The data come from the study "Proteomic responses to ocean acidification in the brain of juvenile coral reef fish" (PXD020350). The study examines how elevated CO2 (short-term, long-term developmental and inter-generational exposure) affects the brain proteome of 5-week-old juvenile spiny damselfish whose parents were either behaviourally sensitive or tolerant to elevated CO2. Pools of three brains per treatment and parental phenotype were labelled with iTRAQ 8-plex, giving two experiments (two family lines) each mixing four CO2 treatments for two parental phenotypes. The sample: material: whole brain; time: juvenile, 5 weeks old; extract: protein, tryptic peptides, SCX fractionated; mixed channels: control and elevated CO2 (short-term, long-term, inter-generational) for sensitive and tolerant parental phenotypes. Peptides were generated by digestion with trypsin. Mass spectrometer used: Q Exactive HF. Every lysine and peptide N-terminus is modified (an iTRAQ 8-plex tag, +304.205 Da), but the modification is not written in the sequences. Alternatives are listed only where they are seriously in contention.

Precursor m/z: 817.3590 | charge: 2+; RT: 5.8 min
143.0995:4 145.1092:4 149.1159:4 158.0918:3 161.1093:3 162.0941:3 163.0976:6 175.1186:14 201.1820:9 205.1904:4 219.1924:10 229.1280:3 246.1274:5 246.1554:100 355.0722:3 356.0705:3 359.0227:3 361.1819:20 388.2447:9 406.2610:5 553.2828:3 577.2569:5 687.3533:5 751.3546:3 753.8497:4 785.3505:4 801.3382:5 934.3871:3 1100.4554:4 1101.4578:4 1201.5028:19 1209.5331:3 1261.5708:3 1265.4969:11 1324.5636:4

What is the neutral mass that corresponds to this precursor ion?
1632.703 Da, where the mass equals 2 times (m/z − 1.00728).

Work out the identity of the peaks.
* 175.1186 = y1 +R
* 246.1554 = y2 +A
* 361.1819 = y3 +D
* 577.2569 = y5 +TD
* 934.3871 = y8 +DQN
* 406.2610 = b1 +T
* 158.0918 = y1-NH3
* 229.1280 = y2-NH3
* 751.3546 = b4-CH4SO
* 1209.5331 = b8-CH4SO
* 1324.5636 = b9-CH4SO

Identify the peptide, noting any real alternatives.
TM(+15.99)M(+15.99)DQNTDDAR
Confidence: secure, 99%

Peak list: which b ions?
b1.

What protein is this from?
Apolipoprotein Eb (A0A3Q1F5C2), residues 125 to 135.